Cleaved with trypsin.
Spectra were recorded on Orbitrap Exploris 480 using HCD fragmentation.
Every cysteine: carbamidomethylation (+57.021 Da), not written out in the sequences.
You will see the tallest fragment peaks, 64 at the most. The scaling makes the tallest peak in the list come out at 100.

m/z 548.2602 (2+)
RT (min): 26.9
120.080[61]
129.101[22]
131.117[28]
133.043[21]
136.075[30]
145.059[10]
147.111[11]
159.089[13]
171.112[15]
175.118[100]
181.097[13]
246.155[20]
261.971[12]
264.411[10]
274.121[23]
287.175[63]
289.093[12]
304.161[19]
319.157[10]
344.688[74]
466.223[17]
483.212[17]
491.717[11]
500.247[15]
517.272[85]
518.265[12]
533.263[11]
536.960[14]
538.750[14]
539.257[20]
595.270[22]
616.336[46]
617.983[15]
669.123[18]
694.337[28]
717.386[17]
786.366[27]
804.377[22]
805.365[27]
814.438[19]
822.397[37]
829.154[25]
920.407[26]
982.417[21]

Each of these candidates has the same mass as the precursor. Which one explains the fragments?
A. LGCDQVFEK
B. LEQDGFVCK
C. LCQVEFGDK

C, namely LCQVEFGDK. The matched b and y ions number 4 for A, 3 for B and 9 for C.

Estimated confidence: confident, 99%
Peak identities: imm F at 120.080, y1-H2O at 129.101, imm C(cam) at 133.043, y1 at 147.111, b2 at 274.121, y3 at 319.157, y4 at 466.223, y8-NH3++ at 483.212, y8++ at 491.717, precursor-H2O++ at 539.257, y5 at 595.270, y6 at 694.337, y7-H2O at 804.377, y7-NH3 at 805.365, y7 at 822.397, y8 at 982.417